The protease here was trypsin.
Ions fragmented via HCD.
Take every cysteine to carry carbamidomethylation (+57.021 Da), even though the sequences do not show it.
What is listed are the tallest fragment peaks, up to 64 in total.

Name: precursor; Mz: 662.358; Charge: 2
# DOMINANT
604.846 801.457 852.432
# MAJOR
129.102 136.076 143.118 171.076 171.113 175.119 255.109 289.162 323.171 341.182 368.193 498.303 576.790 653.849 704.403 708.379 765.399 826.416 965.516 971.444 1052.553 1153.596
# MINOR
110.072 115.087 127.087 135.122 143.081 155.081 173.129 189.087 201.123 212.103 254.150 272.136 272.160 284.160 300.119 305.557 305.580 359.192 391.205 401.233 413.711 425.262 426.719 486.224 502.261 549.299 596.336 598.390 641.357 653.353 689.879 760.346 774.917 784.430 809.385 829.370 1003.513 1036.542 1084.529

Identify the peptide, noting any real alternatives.
1. AVTSISGPGEHLR, probability 0.90

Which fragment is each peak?
110.072 -> immonium H | 127.087 -> int GP-CO | 143.118 -> a2 | 155.081 -> int GP | 171.076 -> int TS-H2O | 171.113 -> b2 | 173.129 -> int VT-CO | 175.119 -> y1 | 189.087 -> int TS | 201.123 -> int VT | 212.103 -> int GPG | 254.150 -> b3-H2O | 272.160 -> b3 | 341.182 -> b4-H2O | 359.192 -> b4 | 425.262 -> y3 | 426.719 -> y8^2+ | 653.353 -> precursor-H2O^2+ | 708.379 -> y6 | 765.399 -> y7 | 852.432 -> y8 | 965.516 -> y9 | 1052.553 -> y10 | 1153.596 -> y11

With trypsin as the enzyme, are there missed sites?
Missed cleavages: none.

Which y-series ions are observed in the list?
y1, y3, y6, y7, y8, y9, y10 and y11.